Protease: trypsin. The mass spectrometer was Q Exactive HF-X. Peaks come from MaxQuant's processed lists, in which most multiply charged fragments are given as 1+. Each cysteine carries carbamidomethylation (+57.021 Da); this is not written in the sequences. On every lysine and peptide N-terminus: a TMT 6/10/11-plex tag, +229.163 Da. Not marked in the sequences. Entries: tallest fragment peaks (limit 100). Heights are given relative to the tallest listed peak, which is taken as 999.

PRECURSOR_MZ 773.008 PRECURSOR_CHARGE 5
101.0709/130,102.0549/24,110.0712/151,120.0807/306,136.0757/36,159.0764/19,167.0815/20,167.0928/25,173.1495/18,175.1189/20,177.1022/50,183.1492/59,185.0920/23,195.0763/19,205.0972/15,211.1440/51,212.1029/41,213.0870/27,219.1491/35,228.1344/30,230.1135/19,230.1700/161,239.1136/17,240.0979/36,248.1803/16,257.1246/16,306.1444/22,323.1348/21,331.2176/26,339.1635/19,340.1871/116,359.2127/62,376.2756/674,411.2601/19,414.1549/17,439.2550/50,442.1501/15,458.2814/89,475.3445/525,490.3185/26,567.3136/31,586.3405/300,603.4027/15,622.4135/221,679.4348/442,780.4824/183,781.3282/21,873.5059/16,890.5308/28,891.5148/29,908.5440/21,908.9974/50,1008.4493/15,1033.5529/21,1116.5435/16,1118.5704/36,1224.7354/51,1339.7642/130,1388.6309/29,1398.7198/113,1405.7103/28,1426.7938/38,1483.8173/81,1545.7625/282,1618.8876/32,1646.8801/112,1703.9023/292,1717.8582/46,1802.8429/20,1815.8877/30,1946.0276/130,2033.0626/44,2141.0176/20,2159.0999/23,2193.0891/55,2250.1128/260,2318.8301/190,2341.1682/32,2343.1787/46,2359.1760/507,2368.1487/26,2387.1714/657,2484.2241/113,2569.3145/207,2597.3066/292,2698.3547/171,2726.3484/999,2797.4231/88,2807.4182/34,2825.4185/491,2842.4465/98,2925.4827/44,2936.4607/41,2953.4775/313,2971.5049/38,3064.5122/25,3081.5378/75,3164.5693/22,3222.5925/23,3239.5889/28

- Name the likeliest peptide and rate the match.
  EVQPPSKDSGYGIESCGHPIEVQQTGFVK
Reliability: confident

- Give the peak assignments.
  376.2756 -> y1 +K | 475.3445 -> y2 +V | 622.4135 -> y3 +F | 679.4348 -> y4 +G | 780.4824 -> y5 +T | 908.5440 -> y6 +Q | 359.2127 -> b1 +E | 458.2814 -> b2 +V | 586.3405 -> b3 +Q | 1224.7354 -> b7 | 1339.7642 -> b8 +D | 1426.7938 -> b9 +S | 1483.8173 -> b10 +G | 1646.8801 -> b11 +Y | 1703.9023 -> b12 +G | 908.9974 -> b13^2 +I | 1946.0276 -> b14 +E | 2033.0626 -> b15 +S | 2193.0891 -> b16 +C | 2250.1128 -> b17 +G | 2387.1714 -> b18 +H | 2484.2241 -> b19 +P | 2597.3066 -> b20 +I | 2726.3484 -> b21 +E | 2825.4185 -> b22 +V | 2953.4775 -> b23 +Q | 3081.5378 -> b24 +Q | 3239.5889 -> b26 +TG | 890.5308 -> y6-H2O | 891.5148 -> y6-NH3 | 2807.4182 -> b22-H2O | 2936.4607 -> b23-NH3 | 3064.5122 -> b24-NH3 | 3164.5693 -> b25-H2O | 3222.5925 -> b26-NH3 | 331.2176 -> a1 | 1618.8876 -> a11 | 2359.1760 -> a18 | 2569.3145 -> a20 | 2698.3547 -> a21 | 2797.4231 -> a22 | 2925.4827 -> a23 | 159.0764 -> int. TG | 167.0815 -> int. PS-H2O | 177.1022 -> int. GF-CO | 183.1492 -> int. PI-CO | 185.0920 -> int. PS | 205.0972 -> int. GF | 211.1440 -> int. PI | 212.1029 -> int. QT-H2O | 228.1344 -> int. VQ | 230.1135 -> int. QT | 257.1246 -> int. QQ | 306.1444 -> int. TGF | 340.1871 -> int. PIE | 439.2550 -> int. PIEV | 442.1501 -> int. SCGH | 567.3136 -> int. PIEVQ | 101.0709 -> Imm-Q | 102.0549 -> Imm-E | 110.0712 -> Imm-H | 120.0807 -> Imm-F | 136.0757 -> Imm-Y | 230.1700 -> whole tag

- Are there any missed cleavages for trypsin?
  1, located after K7.

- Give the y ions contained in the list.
  y1, y2, y3, y4, y5 and y6.

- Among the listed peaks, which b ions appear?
  b1, b2, b3, b7, b8, b9, b10, b11, b12, b13, b14, b15, b16, b17, b18, b19, b20, b21, b22, b23, b24 and b26.